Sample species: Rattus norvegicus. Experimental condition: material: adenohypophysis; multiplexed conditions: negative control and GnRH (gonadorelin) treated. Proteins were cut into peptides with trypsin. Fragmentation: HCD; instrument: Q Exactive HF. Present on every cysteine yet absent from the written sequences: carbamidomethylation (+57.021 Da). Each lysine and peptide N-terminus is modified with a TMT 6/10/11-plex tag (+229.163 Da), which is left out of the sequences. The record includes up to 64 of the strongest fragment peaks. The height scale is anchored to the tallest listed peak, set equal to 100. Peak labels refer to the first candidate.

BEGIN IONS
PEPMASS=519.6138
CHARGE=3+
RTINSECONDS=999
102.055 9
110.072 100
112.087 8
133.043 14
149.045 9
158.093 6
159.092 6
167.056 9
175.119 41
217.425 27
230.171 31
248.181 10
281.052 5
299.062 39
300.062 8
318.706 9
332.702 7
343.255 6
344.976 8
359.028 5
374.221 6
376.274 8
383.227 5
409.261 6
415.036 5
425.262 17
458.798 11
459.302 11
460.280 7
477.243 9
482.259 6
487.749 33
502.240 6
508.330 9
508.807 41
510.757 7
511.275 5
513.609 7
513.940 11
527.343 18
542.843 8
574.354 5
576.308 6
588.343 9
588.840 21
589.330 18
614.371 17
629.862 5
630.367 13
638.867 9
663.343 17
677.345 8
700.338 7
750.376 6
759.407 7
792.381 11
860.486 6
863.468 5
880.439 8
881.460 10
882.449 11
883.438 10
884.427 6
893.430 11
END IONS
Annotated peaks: y1 (175.119), y4 (477.243), y5 (576.308), y6 (663.343), y7 (792.381), y8 (893.430), b1 (343.255), b3 (527.343), b4^2 (332.702), b5^2 (383.227), y1-NH3 (158.093), b5-H2O^2 (374.221), b7-H2O^2 (482.259), prec-H2O^3 (513.609), prec-NH3^3 (513.940), imm E (102.055), imm H (110.072), imm R-NH3 (112.087), intact tag (230.171)
Peptide call: LPSHTESVTSNR - 99%
Calculated mass: 1555.8157 Da | Error: +2.5 ppm | Intensity explained: 38% | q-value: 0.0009 | Species: Rattus norvegicus | Measured neutral mass: 1555.820 Da